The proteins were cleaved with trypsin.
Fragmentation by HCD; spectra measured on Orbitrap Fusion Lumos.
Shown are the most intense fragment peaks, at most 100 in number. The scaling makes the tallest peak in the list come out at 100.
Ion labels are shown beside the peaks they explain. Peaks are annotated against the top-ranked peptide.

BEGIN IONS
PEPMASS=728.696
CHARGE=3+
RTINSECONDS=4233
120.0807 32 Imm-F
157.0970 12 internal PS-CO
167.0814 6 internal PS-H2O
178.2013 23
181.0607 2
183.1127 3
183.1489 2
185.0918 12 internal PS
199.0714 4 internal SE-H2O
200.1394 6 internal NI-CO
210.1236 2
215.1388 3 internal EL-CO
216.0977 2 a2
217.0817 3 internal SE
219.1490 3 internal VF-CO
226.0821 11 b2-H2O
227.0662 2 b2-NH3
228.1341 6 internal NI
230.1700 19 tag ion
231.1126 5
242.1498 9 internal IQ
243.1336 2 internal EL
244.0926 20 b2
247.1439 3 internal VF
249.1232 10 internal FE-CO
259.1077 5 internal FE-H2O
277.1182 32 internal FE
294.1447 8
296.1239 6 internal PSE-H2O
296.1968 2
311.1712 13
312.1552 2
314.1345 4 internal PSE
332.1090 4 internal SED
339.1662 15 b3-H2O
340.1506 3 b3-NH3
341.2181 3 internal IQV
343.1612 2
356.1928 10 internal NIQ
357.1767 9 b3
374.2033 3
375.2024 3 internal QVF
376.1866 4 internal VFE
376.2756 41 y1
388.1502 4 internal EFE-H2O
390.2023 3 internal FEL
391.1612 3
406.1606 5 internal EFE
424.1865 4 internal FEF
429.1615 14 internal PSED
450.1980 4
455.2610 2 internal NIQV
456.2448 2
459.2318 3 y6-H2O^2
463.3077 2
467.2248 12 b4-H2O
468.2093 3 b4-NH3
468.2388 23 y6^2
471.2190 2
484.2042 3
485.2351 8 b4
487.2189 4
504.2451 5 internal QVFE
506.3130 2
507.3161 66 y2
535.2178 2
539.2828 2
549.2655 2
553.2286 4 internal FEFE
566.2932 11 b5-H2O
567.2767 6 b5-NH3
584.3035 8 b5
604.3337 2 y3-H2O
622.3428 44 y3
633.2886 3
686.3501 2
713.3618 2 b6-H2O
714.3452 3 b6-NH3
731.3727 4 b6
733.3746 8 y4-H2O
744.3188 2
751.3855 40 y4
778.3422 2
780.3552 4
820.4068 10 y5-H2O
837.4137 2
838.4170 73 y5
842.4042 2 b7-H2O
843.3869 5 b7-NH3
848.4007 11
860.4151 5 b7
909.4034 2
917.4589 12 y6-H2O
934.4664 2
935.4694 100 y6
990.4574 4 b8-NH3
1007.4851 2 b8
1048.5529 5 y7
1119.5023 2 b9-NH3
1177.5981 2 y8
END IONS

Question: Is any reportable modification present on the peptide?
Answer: Yes. To be listed: a TMT 6/10/11-plex tag on K16.

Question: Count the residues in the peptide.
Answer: 16 amino acid residues.

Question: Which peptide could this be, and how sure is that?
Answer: ENIQVFEFELPSEDMK[TMT6plex]
Estimated confidence: 0.99
Runners-up: nothing close

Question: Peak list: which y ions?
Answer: y1, y2, y3, y4, y5, y6, y7 and y8.

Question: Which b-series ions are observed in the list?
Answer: b2, b3, b4, b5, b6, b7 and b8.

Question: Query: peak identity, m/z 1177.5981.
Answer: m/z 1177.5981 corresponds to y8, i.e. the last 8 residues (ELPSEDMK), charge 1+.

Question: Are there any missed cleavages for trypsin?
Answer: None present.